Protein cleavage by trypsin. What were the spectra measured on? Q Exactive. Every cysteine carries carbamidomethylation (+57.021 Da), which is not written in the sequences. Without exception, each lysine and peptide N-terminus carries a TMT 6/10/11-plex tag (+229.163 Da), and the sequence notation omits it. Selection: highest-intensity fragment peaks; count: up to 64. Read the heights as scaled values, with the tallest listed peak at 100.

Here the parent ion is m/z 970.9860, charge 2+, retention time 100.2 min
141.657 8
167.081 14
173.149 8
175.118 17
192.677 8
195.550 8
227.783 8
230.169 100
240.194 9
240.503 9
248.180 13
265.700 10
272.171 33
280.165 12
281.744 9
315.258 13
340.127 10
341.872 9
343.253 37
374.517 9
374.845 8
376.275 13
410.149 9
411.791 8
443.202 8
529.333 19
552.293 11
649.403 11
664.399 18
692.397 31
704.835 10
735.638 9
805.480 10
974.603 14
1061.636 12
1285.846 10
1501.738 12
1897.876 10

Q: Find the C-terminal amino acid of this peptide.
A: Arginine (R)

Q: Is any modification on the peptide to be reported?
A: Yes, it carries phosphorylation on S11.

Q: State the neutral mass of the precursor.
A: The calculation (m/z − 1.00728) × 2 returns 1939.957 Da.

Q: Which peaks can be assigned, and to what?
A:
* 175.12 = y1
* 230.17 = intact tag
* 272.17 = y2
* 315.26 = a1
* 343.25 = b1
* 529.33 = b2
* 552.29 = y5-H3PO4
* 664.40 = a3
* 692.40 = b3
* 805.48 = b4

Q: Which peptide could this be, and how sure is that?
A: LWYLPFQNPNS(+79.97)PR (confidence 99%)